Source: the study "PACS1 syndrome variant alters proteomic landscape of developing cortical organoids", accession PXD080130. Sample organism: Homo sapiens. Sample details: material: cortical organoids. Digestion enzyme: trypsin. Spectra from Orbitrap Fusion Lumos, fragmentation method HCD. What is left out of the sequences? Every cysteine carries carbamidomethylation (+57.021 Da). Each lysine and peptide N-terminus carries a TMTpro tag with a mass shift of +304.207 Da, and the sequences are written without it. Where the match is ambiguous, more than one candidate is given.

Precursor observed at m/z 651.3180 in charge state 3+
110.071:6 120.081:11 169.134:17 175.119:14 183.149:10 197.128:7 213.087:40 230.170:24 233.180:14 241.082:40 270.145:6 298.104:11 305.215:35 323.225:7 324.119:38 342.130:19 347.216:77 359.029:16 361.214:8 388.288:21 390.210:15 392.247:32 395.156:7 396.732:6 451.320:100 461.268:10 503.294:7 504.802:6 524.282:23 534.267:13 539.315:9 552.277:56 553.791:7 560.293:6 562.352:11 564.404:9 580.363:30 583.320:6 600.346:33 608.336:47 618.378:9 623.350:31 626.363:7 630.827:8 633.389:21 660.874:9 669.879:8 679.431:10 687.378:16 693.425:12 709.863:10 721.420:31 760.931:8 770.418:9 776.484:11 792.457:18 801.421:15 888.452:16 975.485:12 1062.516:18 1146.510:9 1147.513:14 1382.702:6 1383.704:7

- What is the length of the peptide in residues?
  The peptide has 15 residues.

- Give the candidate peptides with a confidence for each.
  SFS(ph)LASSSNSPISQR (prob. 0.99)

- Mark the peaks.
  608.336 (b3-H3PO4); 305.215 (tag ion); 600.346 (y5); 392.247 (b1); 721.420 (b4-H3PO4); 1062.516 (y10); 792.457 (b5-H3PO4); 687.378 (y6); 888.452 (y8); 801.421 (y7); 390.210 (y3); 175.119 (y1); 975.485 (y9); 120.081 (imm. F); 539.315 (b2); 503.294 (y4); 583.320 (y5-NH3)

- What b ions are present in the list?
  b1 and b2.

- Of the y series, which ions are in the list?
  y1, y3, y4, y5, y6, y7, y8, y9 and y10.

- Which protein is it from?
  Oxysterol-binding protein-related protein 11 (OSBPL11, Q9BXB4), residues 172 to 186.